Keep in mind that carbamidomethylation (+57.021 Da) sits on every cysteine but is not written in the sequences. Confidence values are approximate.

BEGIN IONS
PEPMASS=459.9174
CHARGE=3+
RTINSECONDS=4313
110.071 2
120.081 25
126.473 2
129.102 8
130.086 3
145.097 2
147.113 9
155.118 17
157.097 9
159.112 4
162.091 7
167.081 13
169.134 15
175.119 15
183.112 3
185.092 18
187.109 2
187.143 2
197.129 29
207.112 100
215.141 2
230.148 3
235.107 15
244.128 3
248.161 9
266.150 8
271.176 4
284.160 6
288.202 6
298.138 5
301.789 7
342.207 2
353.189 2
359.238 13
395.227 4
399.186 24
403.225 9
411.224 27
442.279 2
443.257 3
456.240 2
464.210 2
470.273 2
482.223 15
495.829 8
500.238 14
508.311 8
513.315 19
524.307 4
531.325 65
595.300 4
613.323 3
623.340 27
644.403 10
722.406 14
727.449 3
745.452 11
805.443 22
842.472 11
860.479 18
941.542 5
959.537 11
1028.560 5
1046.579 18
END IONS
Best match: SFPSVDTLATALR
Posterior probability: 0.99
Modifications: none | Intensity explained: 60% | Bond coverage: 10 of 12 | From protein: 6-phosphogluconolactonase (SMACR_00174, A0A8S8ZIU3) | Precursor neutral mass: 1376.730 Da | Termini: one end was not made by the enzyme | Order taken from the database: S1-F2, A9-T10
What each peak is: 207.112 (a2+) | 531.325 (y5+) | 120.081 (imm F) | 399.186 (internal PSVD) | 513.315 (y5-H2O+) | 185.092 (internal PS) | 860.479 (y8+) | 1046.579 (y10+) | 175.119 (y1+) | 235.107 (b2+) | 167.081 (internal PS-H2O) | 359.238 (y3+) | 842.472 (y8-H2O+) | 959.537 (y9+) | 745.452 (y7+) | 644.403 (y6+) | 157.097 (internal PS-CO) | 266.150 (internal PSV-H2O) | 288.202 (y2+) | 284.160 (internal PSV) | 1028.560 (y10-H2O+) | 941.542 (y9-H2O+) | 271.176 (y2-NH3+) | 727.449 (y7-H2O+) | 443.257 (y4-NH3+) | 244.128 (internal ATA) | 342.207 (y3-NH3+) | 442.279 (y4-H2O+)

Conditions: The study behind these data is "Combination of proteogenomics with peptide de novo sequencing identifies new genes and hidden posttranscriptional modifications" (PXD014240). The biological source of the sample is Sordaria macrospora. Sample conditions: strain: R19027 (wild type); genotype: wild type; genome: PRJNA391581; material: mycelium; time: 7 days; medium: BMM liquid medium; method: trypsin digestion, pH 8. Proteins were proteolysed with trypsin.